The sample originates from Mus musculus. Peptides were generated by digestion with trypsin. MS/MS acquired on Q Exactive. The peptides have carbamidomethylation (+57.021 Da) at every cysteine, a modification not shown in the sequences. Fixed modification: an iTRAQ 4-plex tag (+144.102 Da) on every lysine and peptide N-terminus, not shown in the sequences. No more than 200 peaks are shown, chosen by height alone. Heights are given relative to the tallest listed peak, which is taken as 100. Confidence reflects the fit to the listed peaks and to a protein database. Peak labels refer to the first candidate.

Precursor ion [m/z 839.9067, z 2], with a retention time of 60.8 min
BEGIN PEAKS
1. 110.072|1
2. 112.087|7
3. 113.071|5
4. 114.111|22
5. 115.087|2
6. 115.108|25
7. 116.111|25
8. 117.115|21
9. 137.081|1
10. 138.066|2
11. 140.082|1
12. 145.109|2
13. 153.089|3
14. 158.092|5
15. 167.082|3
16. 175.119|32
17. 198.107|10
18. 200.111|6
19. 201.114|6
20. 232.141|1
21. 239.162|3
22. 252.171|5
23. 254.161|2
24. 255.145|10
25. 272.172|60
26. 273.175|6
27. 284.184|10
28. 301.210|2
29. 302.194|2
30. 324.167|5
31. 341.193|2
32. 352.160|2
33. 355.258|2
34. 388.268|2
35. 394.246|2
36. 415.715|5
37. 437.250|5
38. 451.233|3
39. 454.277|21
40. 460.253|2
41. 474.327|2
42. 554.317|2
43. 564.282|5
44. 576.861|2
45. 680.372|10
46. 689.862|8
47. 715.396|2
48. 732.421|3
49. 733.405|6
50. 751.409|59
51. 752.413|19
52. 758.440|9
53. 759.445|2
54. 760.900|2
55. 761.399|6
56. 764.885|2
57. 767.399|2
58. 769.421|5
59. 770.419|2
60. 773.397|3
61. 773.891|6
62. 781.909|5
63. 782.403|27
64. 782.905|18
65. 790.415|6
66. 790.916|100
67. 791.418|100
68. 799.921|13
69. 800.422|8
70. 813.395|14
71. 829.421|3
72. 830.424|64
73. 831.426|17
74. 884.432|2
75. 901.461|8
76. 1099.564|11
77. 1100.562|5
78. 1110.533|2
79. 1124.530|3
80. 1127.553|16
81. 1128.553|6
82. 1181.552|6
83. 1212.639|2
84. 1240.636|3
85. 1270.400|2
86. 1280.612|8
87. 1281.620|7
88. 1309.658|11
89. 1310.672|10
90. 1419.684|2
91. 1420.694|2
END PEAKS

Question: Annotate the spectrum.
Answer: y1 +R at 175.119; y2 +P at 272.172; b1 +R at 301.210; b6 at 715.396; b7 +D at 830.424; b7(2+) at 415.715; b8 +A at 901.461; b8(2+) at 451.233; b10 +PE at 1127.553; b10(2+) at 564.282; b11 +L at 1240.636; y1-17 at 158.092; y2-18 at 254.161; y2-17 at 255.145; y3-98 at 341.193; y4-98 at 454.277; y6-98 at 680.372; y7-98 at 751.409; y11-98 at 1124.530; y12-98 at 1181.552; y13-98 at 1280.612; b4-17 at 554.317; b7-17 at 813.395; b8-17 at 884.432; b10-17 at 1110.533; b12-98 at 1309.658; a10 at 1099.564; a11 at 1212.639; prec-98(2+) at 790.916; R-17 immonium at 112.087; intact tag at 145.109; tag reporter at 114.111; tag reporter at 115.108; tag reporter at 116.111; tag reporter at 117.115; y2 13C at 273.175; y7-98 13C at 752.413; prec-98(2+) 13C at 791.418; b7 13C at 831.426; a10 13C at 1100.562; b10 13C at 1128.553; y13-98 13C at 1281.620; b12-98 13C at 1310.672

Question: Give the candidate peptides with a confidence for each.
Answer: RVGNSGDAPELS[+79.9663]PR
Confidence: 99%

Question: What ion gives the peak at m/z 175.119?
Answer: That peak, m/z 175.119, is y1: the last residue (R), charge 1+.